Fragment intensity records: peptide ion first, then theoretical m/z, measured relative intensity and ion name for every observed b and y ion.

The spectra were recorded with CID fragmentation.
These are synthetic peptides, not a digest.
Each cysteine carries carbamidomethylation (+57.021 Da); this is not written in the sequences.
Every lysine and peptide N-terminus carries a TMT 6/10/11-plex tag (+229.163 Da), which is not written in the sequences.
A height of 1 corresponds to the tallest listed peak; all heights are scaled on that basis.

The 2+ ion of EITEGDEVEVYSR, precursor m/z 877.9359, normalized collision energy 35
Mz 262.1510 Int 0.03 [y2+]
Mz 359.2128 Int 0.98 [b1+]
Mz 425.2143 Int 0.19 [y3+]
Mz 472.2969 Int 0.72 [b2+]
Mz 524.2827 Int 1.00 [y4+]
Mz 527.2460 Int 0.02 [y9++]
Mz 573.3445 Int 0.43 [b3+]
Mz 653.3253 Int 0.19 [y5+]
Mz 702.3871 Int 0.88 [b4+]
Mz 752.3937 Int 0.66 [y6+]
Mz 759.4086 Int 0.27 [b5+]
Mz 881.4363 Int 0.21 [y7+]
Mz 996.4633 Int 0.13 [y8+]
Mz 1003.4781 Int 0.99 [b7+]
Mz 1053.4847 Int 1.00 [y9+]
Mz 1102.5465 Int 0.43 [b8+]
Mz 1182.5273 Int 0.34 [y10+]
Mz 1231.5891 Int 0.97 [b9+]
Mz 1283.5750 Int 0.95 [y11+]
Mz 1330.6576 Int 0.37 [b10+]
Mz 1396.6591 Int 0.69 [y12+]
Mz 1493.7209 Int 0.13 [b11+]
Mz 1580.7529 Int 0.12 [b12+]

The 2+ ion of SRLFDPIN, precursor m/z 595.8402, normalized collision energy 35
Mz 343.1976 Int 0.05 [y3+]
Mz 367.2315 Int 0.01 [b4++]
Mz 424.7450 Int 1.00 [b5++]
Mz 473.3033 Int 0.03 [b2+]
Mz 529.8134 Int 0.10 [b7++]
Mz 586.3874 Int 0.04 [b3+]
Mz 848.4828 Int 0.15 [b5+]
Mz 1058.6196 Int 0.01 [b7+]

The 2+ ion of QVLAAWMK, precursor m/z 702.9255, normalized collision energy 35
Mz 358.2288 Int 0.64 [b1+]
Mz 376.2757 Int 0.48 [y1+]
Mz 457.2972 Int 0.70 [b2+]
Mz 507.3162 Int 0.51 [y2+]
Mz 570.3813 Int 0.73 [b3+]
Mz 641.4184 Int 0.84 [b4+]
Mz 693.3955 Int 1.00 [y3+]
Mz 712.4555 Int 0.50 [b5+]
Mz 764.4327 Int 0.72 [y4+]
Mz 835.4698 Int 0.81 [y5+]
Mz 898.5348 Int 0.39 [b6+]
Mz 948.5538 Int 0.90 [y6+]
Mz 1029.5753 Int 0.30 [b7+]
Mz 1047.6222 Int 0.82 [y7+]

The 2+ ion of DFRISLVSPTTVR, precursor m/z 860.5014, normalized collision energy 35
Mz 345.1971 Int 0.01 [b1+]
Mz 573.3355 Int 0.01 [y5+]
Mz 648.3667 Int 0.01 [b3+]
Mz 660.3675 Int 0.02 [y6+]
Mz 673.3875 Int 0.02 [b10++]
Mz 688.4064 Int 1.00 [y12++]
Mz 723.9113 Int 0.01 [b11++]
Mz 759.4359 Int 0.02 [y7+]
Mz 773.4456 Int 0.02 [b12++]
Mz 959.5520 Int 0.02 [y9+]
Mz 1060.6353 Int 0.01 [b7+]
Mz 1072.6361 Int 0.04 [y10+]
Mz 1147.6672 Int 0.01 [b8+]
Mz 1375.8057 Int 0.01 [y12+]
Mz 1545.8838 Int 0.01 [b12+]